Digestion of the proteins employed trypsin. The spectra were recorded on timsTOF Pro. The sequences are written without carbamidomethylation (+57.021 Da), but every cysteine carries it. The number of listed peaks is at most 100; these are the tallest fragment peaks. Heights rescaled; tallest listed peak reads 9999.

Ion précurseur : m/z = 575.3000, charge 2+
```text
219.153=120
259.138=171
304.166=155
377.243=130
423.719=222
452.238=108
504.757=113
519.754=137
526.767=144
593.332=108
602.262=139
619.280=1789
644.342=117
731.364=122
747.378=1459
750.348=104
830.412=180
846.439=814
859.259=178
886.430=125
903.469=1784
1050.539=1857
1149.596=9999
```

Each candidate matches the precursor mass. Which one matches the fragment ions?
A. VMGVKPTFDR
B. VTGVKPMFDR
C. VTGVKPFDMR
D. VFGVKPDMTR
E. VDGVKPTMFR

VFGVKPDMTR, option D. Tally of matched b and y ions: 1 for A, 1 for B, 1 for C, 7 for D and 1 for E.

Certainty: 0.99
Peaks accounted for: 259.138 = y2-NH3, 304.166 = b3, 452.238 = y8++, 602.262 = y5-NH3, 619.280 = y5, 747.378 = y6, 846.439 = y7, 886.430 = y8-NH3, 903.469 = y8, 1050.539 = y9